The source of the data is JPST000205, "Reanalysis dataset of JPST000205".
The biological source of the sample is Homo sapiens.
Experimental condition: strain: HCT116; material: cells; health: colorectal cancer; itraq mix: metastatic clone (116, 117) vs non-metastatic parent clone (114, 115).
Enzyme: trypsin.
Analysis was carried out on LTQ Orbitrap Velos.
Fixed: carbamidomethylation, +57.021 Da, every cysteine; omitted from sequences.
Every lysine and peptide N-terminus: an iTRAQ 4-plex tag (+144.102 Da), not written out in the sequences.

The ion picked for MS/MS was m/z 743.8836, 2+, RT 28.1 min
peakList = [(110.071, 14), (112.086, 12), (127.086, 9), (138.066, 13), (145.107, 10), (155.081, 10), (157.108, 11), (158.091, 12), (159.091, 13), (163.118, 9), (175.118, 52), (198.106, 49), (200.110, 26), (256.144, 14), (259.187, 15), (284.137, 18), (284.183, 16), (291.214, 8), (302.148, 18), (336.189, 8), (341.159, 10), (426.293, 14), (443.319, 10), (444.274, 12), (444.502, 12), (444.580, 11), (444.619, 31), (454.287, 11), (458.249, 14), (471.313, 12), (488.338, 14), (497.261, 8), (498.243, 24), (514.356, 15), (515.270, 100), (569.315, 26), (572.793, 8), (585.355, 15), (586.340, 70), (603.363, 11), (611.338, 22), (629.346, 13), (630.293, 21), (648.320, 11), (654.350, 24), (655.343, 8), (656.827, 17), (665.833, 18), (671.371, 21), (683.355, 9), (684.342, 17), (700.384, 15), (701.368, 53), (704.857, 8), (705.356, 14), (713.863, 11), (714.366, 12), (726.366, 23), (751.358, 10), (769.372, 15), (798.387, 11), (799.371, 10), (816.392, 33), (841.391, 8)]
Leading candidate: RGLDDDRGPWR (confidence 99%)
Chemical formula: C60[13C]3H99N22[15N]O19; Precursor error: -2.2 ppm; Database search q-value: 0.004; Residues whose order the peaks leave open: R1-L3, P9-W10
Peaks accounted for:
175.118	y1
458.249	y3
515.270	y4
671.371	y5
336.189	y5++
471.313	b3
586.340	b4
701.368	b5
816.392	b6
656.827	b10++
157.108	y1-H2O
158.091	y1-NH3
497.261	y4-H2O
498.243	y4-NH3
654.350	y5-NH3
769.372	y6-NH3
454.287	b3-NH3
569.315	b4-NH3
683.355	b5-H2O
684.342	b5-NH3
798.387	b6-H2O
799.371	b6-NH3
443.319	a3
127.086	int GP-CO
155.081	int GP
256.144	int PW-CO
284.137	int PW
341.159	int GPW
112.086	imm R-NH3
159.091	imm W
145.107	cleaved tag
655.343	y5-NH3 M+1